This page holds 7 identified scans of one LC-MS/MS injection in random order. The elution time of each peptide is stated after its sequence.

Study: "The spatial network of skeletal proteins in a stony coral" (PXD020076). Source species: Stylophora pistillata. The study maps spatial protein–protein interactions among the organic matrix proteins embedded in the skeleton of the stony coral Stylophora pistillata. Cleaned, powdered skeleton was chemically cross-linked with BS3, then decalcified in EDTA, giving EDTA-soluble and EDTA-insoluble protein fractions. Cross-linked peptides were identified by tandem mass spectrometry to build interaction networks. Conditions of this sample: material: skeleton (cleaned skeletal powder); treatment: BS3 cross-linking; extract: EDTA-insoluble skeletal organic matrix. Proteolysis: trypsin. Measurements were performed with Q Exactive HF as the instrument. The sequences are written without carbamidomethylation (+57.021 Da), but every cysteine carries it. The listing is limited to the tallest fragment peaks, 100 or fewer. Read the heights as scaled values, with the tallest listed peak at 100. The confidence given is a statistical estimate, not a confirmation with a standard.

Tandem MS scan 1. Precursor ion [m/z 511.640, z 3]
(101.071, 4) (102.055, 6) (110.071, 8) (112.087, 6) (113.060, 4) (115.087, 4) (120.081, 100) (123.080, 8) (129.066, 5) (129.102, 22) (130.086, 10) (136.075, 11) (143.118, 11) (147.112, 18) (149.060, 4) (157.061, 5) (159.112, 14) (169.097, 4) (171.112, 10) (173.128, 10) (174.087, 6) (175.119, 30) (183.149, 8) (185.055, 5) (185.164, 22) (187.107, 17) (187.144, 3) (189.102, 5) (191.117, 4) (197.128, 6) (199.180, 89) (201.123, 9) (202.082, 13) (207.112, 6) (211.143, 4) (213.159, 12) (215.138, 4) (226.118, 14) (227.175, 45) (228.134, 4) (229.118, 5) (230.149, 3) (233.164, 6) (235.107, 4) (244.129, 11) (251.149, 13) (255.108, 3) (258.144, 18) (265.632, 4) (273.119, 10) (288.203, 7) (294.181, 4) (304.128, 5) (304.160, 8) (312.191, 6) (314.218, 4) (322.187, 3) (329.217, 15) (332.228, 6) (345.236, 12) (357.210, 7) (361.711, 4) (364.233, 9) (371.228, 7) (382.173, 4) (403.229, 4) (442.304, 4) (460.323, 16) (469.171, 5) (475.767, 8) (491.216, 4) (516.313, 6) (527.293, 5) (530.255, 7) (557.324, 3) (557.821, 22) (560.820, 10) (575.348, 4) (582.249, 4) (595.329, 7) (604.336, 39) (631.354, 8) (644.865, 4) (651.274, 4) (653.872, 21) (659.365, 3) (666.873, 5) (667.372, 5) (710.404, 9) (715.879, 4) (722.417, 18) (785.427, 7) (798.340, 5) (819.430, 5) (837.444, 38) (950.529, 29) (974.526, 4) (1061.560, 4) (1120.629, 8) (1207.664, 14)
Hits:
1) ILVSGLLDFDKGKK | 99%
Ions assigned:
y1	147.11
y3	332.23
y4	460.32
y5	575.35
y6	722.42
y6^2	361.71
y7	837.44
y8	950.53
y8^2	475.77
y10	1120.63
y10^2	560.82
y11	1207.66
y11^2	604.34
y11^3	403.23
y12^2	653.87
b2	227.18
y1-H2O	129.10
y1-NH3	130.09
y3-H2O	314.22
y7-H2O	819.43
y11-H2O^2	595.33
y12-H2O^2	644.87
a2	199.18
int. GL-CO	143.12
int. VS-CO	159.11
int. VS-H2O	169.10
int. GL	171.11
int. LV-CO	185.16
int. VS	187.11
int. LD-CO	201.12
int. LV	213.16
int. LD	229.12
int. DK	244.13
int. SGL	258.14
int. LVSG	357.21
int. SGLL	371.23
int. LDFD	491.22
imm(F)	120.08
RT: 87.6 min

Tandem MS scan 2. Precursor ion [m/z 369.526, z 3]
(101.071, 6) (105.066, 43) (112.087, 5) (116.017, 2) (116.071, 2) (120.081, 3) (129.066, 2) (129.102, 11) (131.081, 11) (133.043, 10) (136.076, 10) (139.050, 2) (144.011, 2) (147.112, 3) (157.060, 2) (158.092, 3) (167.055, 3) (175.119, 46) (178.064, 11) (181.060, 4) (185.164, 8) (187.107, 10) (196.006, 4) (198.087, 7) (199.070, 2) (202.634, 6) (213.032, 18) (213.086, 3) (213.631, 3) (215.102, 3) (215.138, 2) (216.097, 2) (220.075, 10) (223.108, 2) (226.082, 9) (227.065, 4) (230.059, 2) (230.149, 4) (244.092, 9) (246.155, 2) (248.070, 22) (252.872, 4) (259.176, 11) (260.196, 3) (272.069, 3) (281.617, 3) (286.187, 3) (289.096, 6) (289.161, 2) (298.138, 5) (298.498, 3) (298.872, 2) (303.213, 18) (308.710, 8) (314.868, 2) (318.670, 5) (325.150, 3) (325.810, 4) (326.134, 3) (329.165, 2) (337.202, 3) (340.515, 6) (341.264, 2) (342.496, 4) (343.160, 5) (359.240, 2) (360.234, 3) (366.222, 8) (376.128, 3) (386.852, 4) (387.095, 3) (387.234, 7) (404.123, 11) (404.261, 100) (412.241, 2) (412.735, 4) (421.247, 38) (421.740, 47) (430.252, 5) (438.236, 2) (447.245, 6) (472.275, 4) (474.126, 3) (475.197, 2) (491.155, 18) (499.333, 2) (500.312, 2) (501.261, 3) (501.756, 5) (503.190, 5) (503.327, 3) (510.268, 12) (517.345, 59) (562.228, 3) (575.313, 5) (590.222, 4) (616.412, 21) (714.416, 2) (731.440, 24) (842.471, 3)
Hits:
1) SCQDVITKR | 99%
Ions assigned:
y1	175.12
y2	303.21
y3	404.26
y3^2	202.63
y4	517.35
y4^2	259.18
y5	616.41
y5^2	308.71
y6	731.44
y6^2	366.22
y7^2	430.25
y8^2	510.27
y8^3	340.52
b2	248.07
b3	376.13
b4	491.16
b5	590.22
y1-NH3	158.09
y2-NH3	286.19
y3-NH3	387.23
y4-H2O	499.33
y6-NH3	714.42
y7-NH3	842.47
y7-H2O^2	421.25
y7-NH3^2	421.74
y8-H2O^2	501.26
y8-NH3^2	501.76
b2-H2O	230.06
b4-NH3	474.13
a2	220.08
a5	562.23
int. DV-CO	187.11
int. DV	215.10
int. IT	215.14
int. QD-CO	216.10
int. TK	230.15
int. QD	244.09
int. CQ	289.10
int. QDV	343.16
int. CQD	404.12
int. CQDV	503.19
imm(Q)	101.07
imm(R-NH3)	112.09
imm(C(cam))	133.04
RT: 23.9 min

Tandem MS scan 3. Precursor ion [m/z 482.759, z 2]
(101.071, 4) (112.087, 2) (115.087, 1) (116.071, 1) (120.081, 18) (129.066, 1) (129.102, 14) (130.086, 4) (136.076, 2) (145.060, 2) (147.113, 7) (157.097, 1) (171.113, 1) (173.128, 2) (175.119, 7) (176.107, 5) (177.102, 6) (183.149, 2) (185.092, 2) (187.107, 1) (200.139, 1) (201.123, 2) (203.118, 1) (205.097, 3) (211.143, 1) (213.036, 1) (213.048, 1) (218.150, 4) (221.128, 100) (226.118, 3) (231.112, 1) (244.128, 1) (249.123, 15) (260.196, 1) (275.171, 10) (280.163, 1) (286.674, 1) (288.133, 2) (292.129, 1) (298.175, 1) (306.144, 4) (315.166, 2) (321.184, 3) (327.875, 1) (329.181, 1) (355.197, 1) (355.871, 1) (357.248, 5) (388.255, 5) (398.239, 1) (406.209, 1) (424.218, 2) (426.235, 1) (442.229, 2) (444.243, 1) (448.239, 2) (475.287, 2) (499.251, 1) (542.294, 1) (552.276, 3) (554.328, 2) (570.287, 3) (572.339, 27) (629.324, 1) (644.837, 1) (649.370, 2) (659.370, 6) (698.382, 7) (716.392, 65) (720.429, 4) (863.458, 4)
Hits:
1) TFGSPSLGAK | 99%
Ions assigned:
y1	147.11
y2	218.15
y3	275.17
y4	388.26
y5	475.29
y6	572.34
y6^2	286.67
y7	659.37
y8	716.39
y9	863.46
b2	249.12
b3	306.14
y1-H2O	129.10
y1-NH3	130.09
y2-H2O	200.14
y2-NH3	201.12
y6-H2O	554.33
y7-H2O^2	321.18
y8-H2O	698.38
b2-H2O	231.11
b3-H2O	288.13
a2	221.13
int. GA-CO	101.07
int. GA	129.07
int. GS	145.06
int. SP-CO	157.10
int. LG	171.11
int. FG-CO	177.10
int. SP	185.09
int. FG	205.10
int. PSL-H2O	280.16
int. FGS	292.13
int. PSL	298.18
int. SLGA	329.18
int. PSLG	355.20
int. PSLGA	426.24
imm(F)	120.08
RT: 44.2 min

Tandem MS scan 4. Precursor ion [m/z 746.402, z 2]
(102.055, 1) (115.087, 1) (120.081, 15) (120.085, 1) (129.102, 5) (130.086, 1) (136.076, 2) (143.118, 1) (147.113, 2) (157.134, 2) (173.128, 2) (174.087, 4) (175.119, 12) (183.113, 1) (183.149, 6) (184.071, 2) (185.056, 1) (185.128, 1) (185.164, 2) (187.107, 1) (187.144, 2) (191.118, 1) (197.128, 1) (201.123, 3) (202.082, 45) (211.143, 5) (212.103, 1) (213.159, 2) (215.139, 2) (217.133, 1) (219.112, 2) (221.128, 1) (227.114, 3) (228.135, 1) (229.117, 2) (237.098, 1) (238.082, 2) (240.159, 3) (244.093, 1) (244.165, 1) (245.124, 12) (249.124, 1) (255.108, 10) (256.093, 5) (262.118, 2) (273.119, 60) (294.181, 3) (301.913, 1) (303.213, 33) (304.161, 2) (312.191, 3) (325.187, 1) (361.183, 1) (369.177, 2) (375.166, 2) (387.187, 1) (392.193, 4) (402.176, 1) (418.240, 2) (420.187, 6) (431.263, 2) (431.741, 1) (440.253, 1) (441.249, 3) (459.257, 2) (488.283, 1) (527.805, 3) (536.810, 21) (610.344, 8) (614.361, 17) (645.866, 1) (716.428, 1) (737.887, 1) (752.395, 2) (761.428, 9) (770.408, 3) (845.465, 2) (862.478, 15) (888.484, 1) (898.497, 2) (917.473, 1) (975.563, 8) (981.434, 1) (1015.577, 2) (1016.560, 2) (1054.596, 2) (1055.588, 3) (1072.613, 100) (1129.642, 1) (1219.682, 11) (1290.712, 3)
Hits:
1) NSAFPLTFPVDKR | 99%
Ions assigned:
y1	175.12
y2	303.21
y3	418.24
y5	614.36
y6	761.43
y7	862.48
y7^2	431.74
y8	975.56
y8^2	488.28
y9	1072.61
y9^2	536.81
y10	1219.68
y10^2	610.34
y11	1290.71
y11^2	645.87
b2	202.08
b3	273.12
b4	420.19
y9-H2O	1054.60
y9-NH3	1055.59
y9-H2O^2	527.81
b2-H2O	184.07
b2-NH3	185.06
b3-H2O	255.11
b3-NH3	256.09
b4-H2O	402.18
a2	174.09
a3	245.12
a4	392.19
precursor-NH3^2	737.89
int. PL-CO	183.15
int. LT-CO	187.14
int. AF-CO	191.12
int. PV	197.13
int. PL	211.14
int. LT	215.14
int. AF	219.11
int. TF-CO	221.13
int. TF	249.12
int. PLT-H2O	294.18
int. PLT	312.19
int. PVDK	440.25
int. FPLT	459.26
imm(F)	120.08
RT: 86.3 min

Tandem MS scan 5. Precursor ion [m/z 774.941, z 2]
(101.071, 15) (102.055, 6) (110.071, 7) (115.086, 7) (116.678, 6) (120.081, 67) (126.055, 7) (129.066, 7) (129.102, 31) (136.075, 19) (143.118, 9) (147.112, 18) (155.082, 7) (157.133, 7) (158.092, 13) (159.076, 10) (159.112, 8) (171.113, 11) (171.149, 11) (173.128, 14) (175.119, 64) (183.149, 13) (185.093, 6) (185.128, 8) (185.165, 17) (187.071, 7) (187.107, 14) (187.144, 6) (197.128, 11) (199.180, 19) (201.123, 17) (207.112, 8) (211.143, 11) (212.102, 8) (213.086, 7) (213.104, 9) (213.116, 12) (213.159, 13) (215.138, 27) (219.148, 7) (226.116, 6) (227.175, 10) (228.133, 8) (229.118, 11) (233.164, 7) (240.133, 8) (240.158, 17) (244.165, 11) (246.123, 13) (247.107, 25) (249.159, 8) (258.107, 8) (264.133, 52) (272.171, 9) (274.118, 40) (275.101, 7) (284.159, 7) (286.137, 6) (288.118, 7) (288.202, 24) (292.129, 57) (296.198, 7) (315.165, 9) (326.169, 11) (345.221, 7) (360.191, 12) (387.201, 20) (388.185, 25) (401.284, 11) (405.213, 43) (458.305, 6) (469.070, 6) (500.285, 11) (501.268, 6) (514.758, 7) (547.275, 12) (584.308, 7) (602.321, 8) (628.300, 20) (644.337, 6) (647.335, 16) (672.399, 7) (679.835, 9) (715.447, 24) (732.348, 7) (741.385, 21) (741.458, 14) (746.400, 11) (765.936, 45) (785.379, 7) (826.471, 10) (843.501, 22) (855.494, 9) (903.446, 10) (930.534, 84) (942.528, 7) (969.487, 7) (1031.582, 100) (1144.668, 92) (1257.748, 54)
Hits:
1) QYILTSQNSLIIR | 99%
Ions assigned:
y1	175.12
y2	288.20
y3	401.28
y6	715.45
y7	843.50
y8	930.53
y9	1031.58
y10	1144.67
y11	1257.75
b2	292.13
b3	405.21
y1-NH3	158.09
y7-NH3	826.47
b2-H2O	274.12
b2-NH3	275.10
b3-H2O	387.20
b3-NH3	388.19
b4-H2O	500.29
b4-NH3	501.27
b5-NH3	602.32
a1	101.07
a2	264.13
precursor-H2O^2	765.94
int. SL-CO	173.13
int. LT-CO	187.14
int. LT-H2O	197.13
int. IL-CO	199.18
int. SL	201.12
int. LT	215.14
int. IL	227.18
int. NSL	315.17
imm(Y)	136.08
RT: 86.7 min

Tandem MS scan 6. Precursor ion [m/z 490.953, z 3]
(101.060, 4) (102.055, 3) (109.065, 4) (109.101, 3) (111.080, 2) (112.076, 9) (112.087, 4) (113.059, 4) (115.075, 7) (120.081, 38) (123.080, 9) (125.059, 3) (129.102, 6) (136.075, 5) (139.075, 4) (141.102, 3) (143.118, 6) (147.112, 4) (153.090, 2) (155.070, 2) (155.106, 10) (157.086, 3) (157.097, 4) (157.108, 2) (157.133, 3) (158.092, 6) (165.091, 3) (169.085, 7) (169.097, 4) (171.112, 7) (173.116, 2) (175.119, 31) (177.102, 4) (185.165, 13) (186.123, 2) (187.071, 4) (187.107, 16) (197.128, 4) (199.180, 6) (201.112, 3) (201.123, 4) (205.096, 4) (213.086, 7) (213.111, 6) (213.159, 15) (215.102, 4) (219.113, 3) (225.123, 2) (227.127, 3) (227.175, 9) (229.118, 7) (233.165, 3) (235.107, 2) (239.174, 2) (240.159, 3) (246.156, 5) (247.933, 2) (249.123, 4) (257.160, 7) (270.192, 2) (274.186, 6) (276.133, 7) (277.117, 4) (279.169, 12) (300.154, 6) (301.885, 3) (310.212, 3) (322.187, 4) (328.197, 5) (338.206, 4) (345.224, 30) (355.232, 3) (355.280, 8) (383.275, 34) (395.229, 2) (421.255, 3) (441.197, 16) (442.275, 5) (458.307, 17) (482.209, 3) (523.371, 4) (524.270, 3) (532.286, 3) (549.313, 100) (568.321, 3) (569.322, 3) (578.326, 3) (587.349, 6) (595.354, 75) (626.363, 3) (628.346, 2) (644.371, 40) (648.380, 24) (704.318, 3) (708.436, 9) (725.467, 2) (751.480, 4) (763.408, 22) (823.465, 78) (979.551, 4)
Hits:
1) RIIPDIDVGFAVR | 99%
Ions assigned:
y1	175.12
y2	274.19
y3	345.22
y3^2	173.12
y5	549.31
y6	648.38
y7	763.41
b2	270.19
b3	383.28
b5	595.35
b6	708.44
b7	823.47
b9	979.55
y1-H2O	157.11
y1-NH3	158.09
y2-NH3	257.16
y3-NH3	328.20
y5-NH3	532.29
b5-NH3	578.33
a3	355.28
int. VG-CO	129.10
int. AV-CO	143.12
int. VG	157.10
int. AV	171.11
int. GF-CO	177.10
int. DV-CO	187.11
int. II-CO	199.18
int. DI-CO	201.12
int. GF	205.10
int. PD	213.09
int. DV	215.10
int. FA	219.11
int. II	227.18
int. DI	229.12
int. GFA	276.13
int. PDID	441.20
imm(R-NH3)	112.09
imm(F)	120.08
RT: 92.2 min

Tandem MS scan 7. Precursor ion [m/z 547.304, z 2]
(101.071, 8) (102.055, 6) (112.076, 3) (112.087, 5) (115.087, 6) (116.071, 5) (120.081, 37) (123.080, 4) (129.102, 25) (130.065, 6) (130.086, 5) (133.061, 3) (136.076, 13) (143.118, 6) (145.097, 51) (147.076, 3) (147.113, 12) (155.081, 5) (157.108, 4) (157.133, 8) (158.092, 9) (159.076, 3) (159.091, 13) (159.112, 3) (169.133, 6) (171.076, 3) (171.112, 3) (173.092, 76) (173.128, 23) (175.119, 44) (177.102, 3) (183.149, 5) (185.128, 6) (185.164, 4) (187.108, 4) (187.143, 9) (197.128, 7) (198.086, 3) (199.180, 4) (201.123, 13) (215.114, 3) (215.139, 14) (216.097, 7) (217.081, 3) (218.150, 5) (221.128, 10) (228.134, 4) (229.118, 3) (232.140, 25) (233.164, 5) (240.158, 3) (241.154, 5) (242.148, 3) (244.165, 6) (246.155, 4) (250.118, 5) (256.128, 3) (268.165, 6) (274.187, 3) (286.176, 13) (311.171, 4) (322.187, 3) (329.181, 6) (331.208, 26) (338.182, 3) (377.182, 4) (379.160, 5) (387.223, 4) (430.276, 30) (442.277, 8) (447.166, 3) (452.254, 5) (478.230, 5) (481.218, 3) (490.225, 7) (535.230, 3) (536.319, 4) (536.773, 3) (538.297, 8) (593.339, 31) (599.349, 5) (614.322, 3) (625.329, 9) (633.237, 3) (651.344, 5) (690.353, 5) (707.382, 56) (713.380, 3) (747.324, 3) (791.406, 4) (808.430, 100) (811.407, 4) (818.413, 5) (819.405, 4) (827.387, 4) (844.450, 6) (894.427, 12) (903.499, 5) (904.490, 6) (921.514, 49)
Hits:
1) TALTNYVVGR | 99%
Ions assigned:
y1	175.12
y2	232.14
y3	331.21
y4	430.28
y5	593.34
y6	707.38
y7	808.43
y8	921.51
b2	173.09
b3	286.18
b4	387.22
y1-H2O	157.11
y1-NH3	158.09
y2-NH3	215.11
y6-NH3	690.35
y7-NH3	791.41
y8-H2O	903.50
y8-NH3	904.49
y8-H2O^2	452.25
b2-H2O	155.08
b3-H2O	268.17
b8-H2O	844.45
a2	145.10
precursor-H2O^2	538.30
int. AL-CO	157.13
int. AL	185.13
int. LT-CO	187.14
int. LT-H2O	197.13
int. TN-H2O	198.09
int. LT	215.14
int. TN	216.10
int. LTN-H2O	311.17
int. LTN	329.18
int. NYV	377.18
int. TNY	379.16
int. TNYV	478.23
imm(R-NH3)	112.09
imm(Y)	136.08
RT: 58.1 min